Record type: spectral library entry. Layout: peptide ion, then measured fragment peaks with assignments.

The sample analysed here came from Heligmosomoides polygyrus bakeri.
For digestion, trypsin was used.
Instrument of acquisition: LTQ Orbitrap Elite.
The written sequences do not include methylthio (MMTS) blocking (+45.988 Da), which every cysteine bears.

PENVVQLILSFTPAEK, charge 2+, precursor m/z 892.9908
{120.080, 54} [immonium F]
{147.112, 63} [y1]
{160.042, 78}
{171.120, 75}
{175.118, 181}
{186.123, 168}
{199.108, 73} [a2]
{214.118, 385}
{227.111, 165}
{239.205, 96}
{244.128, 75}
{285.151, 185}
{298.157, 121}
{313.186, 110} [int NVV]
{322.187, 205}
{341.151, 404} [b3]
{355.222, 66}
{398.229, 66}
{411.275, 527}
{412.216, 199}
{421.255, 281}
{440.217, 516} [b4]
{444.245, 999} [y4]
{446.797, 921}
{449.239, 56} [int LSFT]
{482.297, 154}
{496.332, 548}
{511.283, 71}
{536.285, 141}
{539.283, 211} [b5]
{545.293, 199} [y5]
{553.355, 148}
{567.387, 139}
{581.367, 58}
{593.883, 62}
{595.382, 538}
{602.887, 555}
{665.325, 64}
{667.337, 135} [b6]
{671.288, 66}
{690.458, 57}
{692.366, 113} [y6]
{708.466, 852}
{746.374, 58}
{779.382, 568} [y7]
{821.550, 637}
{874.511, 224}
{884.493, 98} [precursor-NH3 2+]
{991.654, 177}
{1005.565, 224} [y9]
{1057.457, 460}
{1105.701, 87}
{1118.649, 174} [y10]
{1158.506, 265}
{1204.770, 98}
{1229.684, 64} [y11-NH3]
{1246.703, 284} [y11]
{1255.524, 103}
{1272.550, 334}
{1342.554, 273}
{1345.781, 237} [y12]
{1359.581, 765}
{1455.646, 159}
{1472.665, 400}
Assignment confidence: 99%